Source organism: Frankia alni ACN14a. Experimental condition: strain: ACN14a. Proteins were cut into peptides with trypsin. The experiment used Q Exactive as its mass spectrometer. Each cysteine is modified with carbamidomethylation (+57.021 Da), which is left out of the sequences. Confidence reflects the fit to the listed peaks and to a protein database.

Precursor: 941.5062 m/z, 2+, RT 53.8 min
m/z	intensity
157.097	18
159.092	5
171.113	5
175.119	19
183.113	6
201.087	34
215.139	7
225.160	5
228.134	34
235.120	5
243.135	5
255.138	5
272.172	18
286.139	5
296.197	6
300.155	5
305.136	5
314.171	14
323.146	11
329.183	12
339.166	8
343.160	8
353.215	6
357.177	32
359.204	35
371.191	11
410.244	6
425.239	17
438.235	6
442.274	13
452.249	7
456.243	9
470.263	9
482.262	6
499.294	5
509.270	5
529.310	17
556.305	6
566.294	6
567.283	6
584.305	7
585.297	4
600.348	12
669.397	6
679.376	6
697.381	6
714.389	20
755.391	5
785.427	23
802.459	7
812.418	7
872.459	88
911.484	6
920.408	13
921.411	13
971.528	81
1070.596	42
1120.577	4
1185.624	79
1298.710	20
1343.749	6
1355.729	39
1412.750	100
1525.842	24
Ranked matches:
1) GVAELGGLDVVSANAGISPR	0.99
Mods: none; Chemical formula: C80H136N24O28; Mass error: +1.2 ppm; Intensity explained: 82%; Bonds covered: 17 of 19; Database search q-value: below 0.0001; Protein match: Carveol dehydrogenase ((+)-trans-carveol dehydrogenase) (CDH) (FRAAL3298, Q0RKL5); Protein's organism: Frankia alni; Measured neutral mass: 1880.998 Da
Explained peaks: 157.097 -> b2 | 171.113 -> internal-VA | 175.119 -> y1 | 201.087 -> internal-AE | 215.139 -> internal-EL-CO | 228.134 -> b3 | 243.135 -> internal-EL | 272.172 -> y2 | 286.139 -> internal-GLD | 300.155 -> internal-VAE | 314.171 -> internal-AEL | 329.183 -> a4 | 339.166 -> b4-H2O | 343.160 -> internal-GGLD | 357.177 -> b4 | 359.204 -> y3 | 371.191 -> internal-AELG | 452.249 -> b5-H2O | 470.263 -> b5 | 509.270 -> b6-H2O | 529.310 -> y5 | 566.294 -> b7-H2O | 584.305 -> b7 | 600.348 -> y6 | 679.376 -> b8-H2O | 714.389 -> y7 | 785.427 -> y8 | 812.418 -> b9 | 872.459 -> y9 | 911.484 -> b10 | 971.528 -> y10 | 1070.596 -> y11 | 1185.624 -> y12 | 1298.710 -> y13 | 1355.729 -> y14 | 1412.750 -> y15 | 1525.842 -> y16